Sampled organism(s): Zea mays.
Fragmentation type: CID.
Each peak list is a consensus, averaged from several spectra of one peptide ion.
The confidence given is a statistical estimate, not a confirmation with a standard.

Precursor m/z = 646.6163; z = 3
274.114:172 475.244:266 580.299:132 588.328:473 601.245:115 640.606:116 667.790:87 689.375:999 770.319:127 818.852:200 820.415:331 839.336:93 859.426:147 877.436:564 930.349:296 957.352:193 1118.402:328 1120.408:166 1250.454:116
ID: DWFHPSC(cam)MGMTIEQAK - high
Mods: carbamidomethylation on C7
Chemical formula: C84H124N22O25S3
Cleavages seen: 8 of 15
What each peak is:
a2	274.114
y4	475.244
y5	588.328
prec-18(3+)	640.606
y12-18(2+)	667.790
y6	689.375
b6	770.319
y14(2+)	818.852
y7	820.415
y8-18	859.426
y8	877.436
b7	930.349
b9	1118.402